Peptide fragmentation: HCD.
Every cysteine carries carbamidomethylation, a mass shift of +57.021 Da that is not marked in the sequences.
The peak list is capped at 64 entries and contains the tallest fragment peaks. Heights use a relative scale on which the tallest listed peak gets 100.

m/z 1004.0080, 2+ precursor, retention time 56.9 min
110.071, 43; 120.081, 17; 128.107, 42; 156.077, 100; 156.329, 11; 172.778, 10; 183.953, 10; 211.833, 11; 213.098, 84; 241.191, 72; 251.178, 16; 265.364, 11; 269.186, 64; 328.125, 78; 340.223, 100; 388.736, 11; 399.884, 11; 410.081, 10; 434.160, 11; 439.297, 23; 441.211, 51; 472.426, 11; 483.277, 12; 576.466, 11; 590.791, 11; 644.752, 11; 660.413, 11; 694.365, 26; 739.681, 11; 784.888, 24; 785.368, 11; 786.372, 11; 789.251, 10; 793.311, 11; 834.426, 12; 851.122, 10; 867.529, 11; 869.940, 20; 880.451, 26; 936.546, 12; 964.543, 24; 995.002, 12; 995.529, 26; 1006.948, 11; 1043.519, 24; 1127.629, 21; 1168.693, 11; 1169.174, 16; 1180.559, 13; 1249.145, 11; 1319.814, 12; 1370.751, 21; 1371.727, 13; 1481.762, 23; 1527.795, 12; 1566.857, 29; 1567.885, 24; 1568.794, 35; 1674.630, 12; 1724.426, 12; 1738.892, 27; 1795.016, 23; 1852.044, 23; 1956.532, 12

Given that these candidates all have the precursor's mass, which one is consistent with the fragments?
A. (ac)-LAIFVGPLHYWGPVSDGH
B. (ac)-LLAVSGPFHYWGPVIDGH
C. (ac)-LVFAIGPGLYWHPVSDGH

Choose B, (ac)-LLAVSGPFHYWGPVIDGH. Matching the b and y ions to the spectrum gives 4 for A, 11 for B and 3 for C.

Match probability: 99%
Assigned peaks: y1 156.077, b3 340.223, y2 213.098, y3 328.125, a2 241.191, b2 269.186, y4 441.211, imm(H) 110.071, a1 128.107, y7 694.365, b9 964.543, b4 439.297, imm(F) 120.081, b2-18 251.178, y10 1180.559, prec-18(2+) 995.002, y10(2+) 590.791